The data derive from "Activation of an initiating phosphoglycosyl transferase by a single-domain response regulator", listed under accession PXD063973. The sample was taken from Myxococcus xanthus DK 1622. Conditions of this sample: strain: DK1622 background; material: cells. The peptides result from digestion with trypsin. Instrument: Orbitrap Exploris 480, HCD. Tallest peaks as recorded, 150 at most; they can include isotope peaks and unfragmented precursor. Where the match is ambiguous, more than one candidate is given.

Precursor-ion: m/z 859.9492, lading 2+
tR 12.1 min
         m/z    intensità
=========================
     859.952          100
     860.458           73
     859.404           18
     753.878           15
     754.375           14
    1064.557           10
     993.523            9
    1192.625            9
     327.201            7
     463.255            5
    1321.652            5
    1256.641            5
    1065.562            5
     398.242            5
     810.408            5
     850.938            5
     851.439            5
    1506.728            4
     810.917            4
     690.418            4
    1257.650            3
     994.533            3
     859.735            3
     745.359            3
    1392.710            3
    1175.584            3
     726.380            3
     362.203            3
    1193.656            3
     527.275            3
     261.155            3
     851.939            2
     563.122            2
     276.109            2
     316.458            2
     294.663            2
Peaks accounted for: y2 261.155, b3 327.201, y3 362.203, b4 398.242, y4 463.255, b5 527.275, y6 690.418, b7 726.380, y14-NH3 2+ 745.359, y14 2+ 753.878, y14 2+ isotope 754.375, y15 2+ 810.408, y15 2+ isotope 810.917, precursor-H2O 2+ 850.938, precursor-H2O 2+ isotope 851.439, precursor-H2O 2+ 2nd isotope 851.939, precursor 2+ 859.952, precursor 2+ isotope 860.458, y9 993.523, y9 isotope 994.533, y10 1064.557, y10 isotope 1065.562, y11-NH3 1175.584, y11 1192.625, b12 1256.641, b12 isotope 1257.650, y12 1321.652, y13 1392.710, y14 1506.728
Best candidate: VLNAEQASTDKVTTNK (99%)
Modified residues: none; Chemical formula: C71H123N21O28; Monoisotopic mass: 1717.8846 Da; Mass error: -0.5 ppm; Explained intensity: 91%; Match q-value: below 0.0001; Taxon: Myxococcus xanthus; Neutral mass: 1717.884 Da